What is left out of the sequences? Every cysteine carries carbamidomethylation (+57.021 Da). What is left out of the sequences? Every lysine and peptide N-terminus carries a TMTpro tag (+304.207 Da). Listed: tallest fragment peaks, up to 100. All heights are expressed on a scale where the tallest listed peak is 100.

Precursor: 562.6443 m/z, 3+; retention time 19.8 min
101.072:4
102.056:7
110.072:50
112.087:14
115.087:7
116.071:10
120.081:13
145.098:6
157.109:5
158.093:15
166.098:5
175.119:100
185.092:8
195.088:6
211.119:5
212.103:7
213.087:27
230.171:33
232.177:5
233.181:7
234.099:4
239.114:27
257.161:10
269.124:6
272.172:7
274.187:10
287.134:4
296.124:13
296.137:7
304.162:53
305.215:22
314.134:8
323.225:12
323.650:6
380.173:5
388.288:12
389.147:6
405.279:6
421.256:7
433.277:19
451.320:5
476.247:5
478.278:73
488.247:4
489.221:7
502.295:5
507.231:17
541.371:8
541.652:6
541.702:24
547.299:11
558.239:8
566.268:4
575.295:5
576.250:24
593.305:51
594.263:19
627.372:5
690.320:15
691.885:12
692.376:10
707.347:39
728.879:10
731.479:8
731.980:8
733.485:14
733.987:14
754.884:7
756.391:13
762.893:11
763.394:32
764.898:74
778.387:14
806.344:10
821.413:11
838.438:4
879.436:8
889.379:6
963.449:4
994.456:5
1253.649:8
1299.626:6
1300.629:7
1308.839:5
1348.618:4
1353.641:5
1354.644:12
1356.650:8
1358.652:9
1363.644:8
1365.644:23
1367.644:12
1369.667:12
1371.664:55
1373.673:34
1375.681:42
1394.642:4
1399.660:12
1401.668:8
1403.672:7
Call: QCVEKEER (near certain, 99%)
Mods: only the fixed ones
Molecular formula: C58[13C]14H122N16[15N]4O23S
Calculated mass: 1684.9064 Da
Error: +2.8 ppm
Bonds covered: 7 of 7
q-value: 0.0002
Source protein: Structural maintenance of chromosomes protein 6 (SMC6, Q96SB8)
Location: 250-257
Protein's organism: Homo sapiens
Residues whose order the peaks leave open: none
Annotated peaks:
175.119 y(1)
304.162 y(2)
1253.649 y(7)
433.277 b(1)
593.305 b(2)
692.376 b(3)
821.413 b(4)
627.372 b(5)^2+
691.885 b(6)^2+
157.109 y(1)-18
158.093 y(1)-17
287.134 y(2)-17
575.295 b(2)-18
405.279 a(1)
389.147 int CVE
101.072 imm(Q)
102.056 imm(E)
112.087 imm(R-17)
305.215 intact tag

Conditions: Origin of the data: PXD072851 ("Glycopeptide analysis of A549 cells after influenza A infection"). Host proteins cross-linked to influenza A haemagglutinin were knocked down by siRNA in A549 cells, and the effect on the host proteome and on haemagglutinin glycosylation after infection was measured. Full proteome and glycopeptide-enriched samples were TMT-labelled, pooled and pre-fractionated before LC-MS/MS; these runs are full-proteome fractions of one TMT set. Sample details: organism: Homo sapiens; influenza A virus; strain: A549; material: cells; fraction: F13. For digestion, trypsin was used. Fragmentation | HCD.